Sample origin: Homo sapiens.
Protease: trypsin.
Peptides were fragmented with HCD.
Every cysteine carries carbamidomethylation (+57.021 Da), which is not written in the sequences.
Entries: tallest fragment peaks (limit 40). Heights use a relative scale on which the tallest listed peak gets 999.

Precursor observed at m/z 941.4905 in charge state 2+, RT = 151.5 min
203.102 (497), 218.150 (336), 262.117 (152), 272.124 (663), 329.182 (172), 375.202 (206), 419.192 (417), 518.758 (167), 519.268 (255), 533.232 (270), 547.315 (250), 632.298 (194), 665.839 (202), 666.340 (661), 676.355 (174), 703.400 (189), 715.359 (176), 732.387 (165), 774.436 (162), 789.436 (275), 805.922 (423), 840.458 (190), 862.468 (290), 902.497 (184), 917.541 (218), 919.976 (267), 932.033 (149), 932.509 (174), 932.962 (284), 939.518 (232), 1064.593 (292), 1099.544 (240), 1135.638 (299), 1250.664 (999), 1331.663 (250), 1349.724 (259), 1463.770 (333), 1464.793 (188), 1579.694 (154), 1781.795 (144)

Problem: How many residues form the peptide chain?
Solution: A total of 16 residues.

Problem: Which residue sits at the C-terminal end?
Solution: K, that is, lysine.

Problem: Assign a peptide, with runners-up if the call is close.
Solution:
  (+43.01)-DLFNVDAFKLESLEAK [confident]

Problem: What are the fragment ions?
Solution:
mz,ion
218.150,y2
547.315,y5
676.355,y6
789.436,y7
917.541,y8
1064.593,y9
1135.638,y10
1250.664,y11
1349.724,y12
1463.770,y13
732.387,y13²⁺
805.922,y14²⁺
862.468,y15²⁺
272.124,b2
419.192,b3
533.232,b4
632.298,b5
329.182,y3-H2O
932.962,precursor-NH3²⁺
262.117,int. FN
375.202,int. LFN

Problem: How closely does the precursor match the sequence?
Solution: Error +7.7 ppm vs. calculated m/z 941.4833.